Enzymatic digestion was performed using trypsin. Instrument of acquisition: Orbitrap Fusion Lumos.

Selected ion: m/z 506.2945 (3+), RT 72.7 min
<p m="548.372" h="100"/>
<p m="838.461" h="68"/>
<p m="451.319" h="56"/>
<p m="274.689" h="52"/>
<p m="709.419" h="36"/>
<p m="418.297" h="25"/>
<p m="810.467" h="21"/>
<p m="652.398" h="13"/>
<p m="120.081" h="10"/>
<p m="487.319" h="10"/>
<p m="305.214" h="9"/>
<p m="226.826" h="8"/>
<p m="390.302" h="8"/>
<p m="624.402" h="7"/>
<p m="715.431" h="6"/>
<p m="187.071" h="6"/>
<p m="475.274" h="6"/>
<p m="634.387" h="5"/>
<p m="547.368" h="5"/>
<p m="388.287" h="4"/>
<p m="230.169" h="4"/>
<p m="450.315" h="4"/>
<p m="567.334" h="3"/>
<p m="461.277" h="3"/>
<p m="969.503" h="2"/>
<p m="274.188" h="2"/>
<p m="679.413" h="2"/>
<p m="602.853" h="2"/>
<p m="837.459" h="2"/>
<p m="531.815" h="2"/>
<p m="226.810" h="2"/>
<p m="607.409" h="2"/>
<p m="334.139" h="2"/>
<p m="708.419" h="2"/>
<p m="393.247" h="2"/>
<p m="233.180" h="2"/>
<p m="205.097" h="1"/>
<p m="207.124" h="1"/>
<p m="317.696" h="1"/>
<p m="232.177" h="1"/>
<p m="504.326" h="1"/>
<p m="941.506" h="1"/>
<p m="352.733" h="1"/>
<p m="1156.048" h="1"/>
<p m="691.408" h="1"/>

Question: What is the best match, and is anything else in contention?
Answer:
  (+304.21)-ISFGEMPK(+304.21) [confident, 99%]

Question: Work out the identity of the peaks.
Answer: 120.081 (imm. F); 187.071 (GE internal); 205.097 (FG internal); 274.689 (y2^2); 305.214 (intact tag); 334.139 (FGE internal); 390.302 (a1); 418.297 (b1); 451.319 (y1); 487.319 (b2-18); 548.372 (y2); 624.402 (a3); 634.387 (b3-18); 652.398 (b3); 679.413 (y3); 691.408 (b4-18); 709.419 (b4); 810.467 (a5); 838.461 (b5); 941.506 (a6); 969.503 (b6)

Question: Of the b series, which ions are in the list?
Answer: b1, b3, b4, b5 and b6.

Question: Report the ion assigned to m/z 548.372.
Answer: For m/z 548.372, the assignment is y2: the last 2 residues (PK), charge 1+.

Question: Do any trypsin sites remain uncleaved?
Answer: None.